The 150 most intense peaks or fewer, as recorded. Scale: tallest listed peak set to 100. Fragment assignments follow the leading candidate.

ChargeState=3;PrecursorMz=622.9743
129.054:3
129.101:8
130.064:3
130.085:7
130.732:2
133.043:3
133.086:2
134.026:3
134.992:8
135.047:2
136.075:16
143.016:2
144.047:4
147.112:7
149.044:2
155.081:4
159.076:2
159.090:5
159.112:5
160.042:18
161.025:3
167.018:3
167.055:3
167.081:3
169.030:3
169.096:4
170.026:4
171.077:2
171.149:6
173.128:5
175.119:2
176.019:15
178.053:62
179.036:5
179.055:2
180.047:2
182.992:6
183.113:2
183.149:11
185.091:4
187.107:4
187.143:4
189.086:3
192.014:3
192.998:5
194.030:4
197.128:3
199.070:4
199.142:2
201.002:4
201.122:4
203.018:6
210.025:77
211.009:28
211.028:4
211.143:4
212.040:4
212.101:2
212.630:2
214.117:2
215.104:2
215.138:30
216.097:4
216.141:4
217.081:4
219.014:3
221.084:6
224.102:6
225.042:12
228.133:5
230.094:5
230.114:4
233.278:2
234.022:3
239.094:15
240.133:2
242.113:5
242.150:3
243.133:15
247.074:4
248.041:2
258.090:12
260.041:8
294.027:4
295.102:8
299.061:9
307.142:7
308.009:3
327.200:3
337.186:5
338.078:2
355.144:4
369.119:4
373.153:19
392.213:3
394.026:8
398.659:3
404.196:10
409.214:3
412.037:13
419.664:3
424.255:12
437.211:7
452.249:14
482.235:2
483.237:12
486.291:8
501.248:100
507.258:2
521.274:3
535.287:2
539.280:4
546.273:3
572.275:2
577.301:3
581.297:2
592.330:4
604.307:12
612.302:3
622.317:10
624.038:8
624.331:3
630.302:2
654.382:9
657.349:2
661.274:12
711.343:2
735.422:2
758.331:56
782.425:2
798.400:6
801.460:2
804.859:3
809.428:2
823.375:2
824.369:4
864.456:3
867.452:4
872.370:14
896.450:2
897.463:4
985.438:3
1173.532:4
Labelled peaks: 147.112 -> y1 +K, 307.142 -> y2 +C(+57.02), 404.196 -> y3 +P, 501.248 -> y4 +P, 661.274 -> y5 +C(+57.02), 758.331 -> y6 +P, 872.370 -> y7 +N, 1173.532 -> y10 +STI, 243.133 -> b2 +LE, 581.297 -> b6, 129.101 -> y1-H2O, 130.085 -> y1-NH3, 483.237 -> y4-H2O, 215.138 -> a2, 224.102 -> int PSG-H2O, 242.113 -> int PSG, 355.144 -> int PC(+57.02)P, 452.249 -> int PSGPI, 539.280 -> int PSGPIS, 133.043 -> imm C(cam), 216.141 -> a2+i
Proposed peptide: LEPSGPISTINPC(+57.02)PPC(+57.02)K - 99%
PTMs: carbamidomethylation on C13 and carbamidomethylation on C16; Chemical formula: C80H131N21O26S2; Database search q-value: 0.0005; Measured neutral mass: 1865.901 Da; Residues the ladder does not order: L1-E2, P3-P6, S8-I10

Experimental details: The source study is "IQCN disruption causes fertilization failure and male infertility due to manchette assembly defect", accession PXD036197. The sample material stems from Mus musculus. Experimental condition: strain: C57BL/6J; material: testis; time: 8 weeks of age; extract: calmodulin immunoprecipitation eluate. The proteins had been digested by trypsin. Mass spectrometer used: Q Exactive HF. The peak lists were processed by MaxQuant, which moves fragments of known charge to their 1+ m/z.